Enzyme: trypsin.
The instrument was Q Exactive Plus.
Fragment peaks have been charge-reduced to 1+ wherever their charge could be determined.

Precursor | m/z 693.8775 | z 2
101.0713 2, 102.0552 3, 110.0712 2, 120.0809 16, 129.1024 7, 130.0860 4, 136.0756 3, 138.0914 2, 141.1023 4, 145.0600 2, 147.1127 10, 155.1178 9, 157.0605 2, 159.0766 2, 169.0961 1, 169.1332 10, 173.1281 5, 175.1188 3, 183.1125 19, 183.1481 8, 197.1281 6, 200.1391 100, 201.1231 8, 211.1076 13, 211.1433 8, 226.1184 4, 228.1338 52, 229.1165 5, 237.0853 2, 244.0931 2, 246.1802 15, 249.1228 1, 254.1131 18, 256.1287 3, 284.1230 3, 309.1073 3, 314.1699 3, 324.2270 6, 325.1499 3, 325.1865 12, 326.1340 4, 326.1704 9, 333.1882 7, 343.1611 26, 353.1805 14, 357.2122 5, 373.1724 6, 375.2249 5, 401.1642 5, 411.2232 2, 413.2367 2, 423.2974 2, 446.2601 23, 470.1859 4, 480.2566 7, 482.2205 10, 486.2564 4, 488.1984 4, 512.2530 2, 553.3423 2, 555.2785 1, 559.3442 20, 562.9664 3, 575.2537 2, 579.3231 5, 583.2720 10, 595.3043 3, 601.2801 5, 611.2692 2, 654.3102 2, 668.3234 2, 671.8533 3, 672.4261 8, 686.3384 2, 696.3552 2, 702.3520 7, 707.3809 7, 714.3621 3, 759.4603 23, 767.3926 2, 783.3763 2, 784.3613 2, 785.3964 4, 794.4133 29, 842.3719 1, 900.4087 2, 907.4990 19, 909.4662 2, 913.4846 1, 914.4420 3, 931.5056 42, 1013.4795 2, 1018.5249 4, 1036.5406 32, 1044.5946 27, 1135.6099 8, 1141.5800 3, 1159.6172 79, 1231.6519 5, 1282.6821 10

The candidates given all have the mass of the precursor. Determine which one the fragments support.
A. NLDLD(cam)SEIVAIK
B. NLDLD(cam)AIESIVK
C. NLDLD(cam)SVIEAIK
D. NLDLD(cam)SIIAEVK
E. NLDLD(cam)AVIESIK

D - NLDLD(cam)SIIAEVK. Matching the b and y ions to the spectrum gives 8 for A, 9 for B, 8 for C, 13 for D and 7 for E.

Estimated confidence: fairly high, 90%
What each peak is: a2 at 200.1391; y10 at 1159.6172; b2 at 228.1338; y8 at 931.5056; y9 at 1044.5946; b3 at 343.1611; y7 at 759.4603; y4 at 446.2601; y5 at 559.3442; internal SI-H2O at 183.1125; y2 at 246.1802; b2-NH3 at 211.1076; y1 at 147.1127; y6 at 672.4261; internal SI at 201.1231; y1-H2O at 129.1024; internal LD(cam)S at 373.1724; internal DLD(cam) at 401.1642; internal SI-CO at 173.1281; internal LD at 229.1165; y3 at 375.2249; y3-H2O at 357.2122; y1-NH3 at 130.0860; internal LD(cam)SI at 486.2564; b3-NH3 at 326.1340; internal DLD(cam)S at 488.1984; b3-H2O at 325.1499; imm(E) at 102.0552; internal IAE at 314.1699; b10 at 1141.5800; b5-NH3 at 611.2692; internal IAEV at 413.2367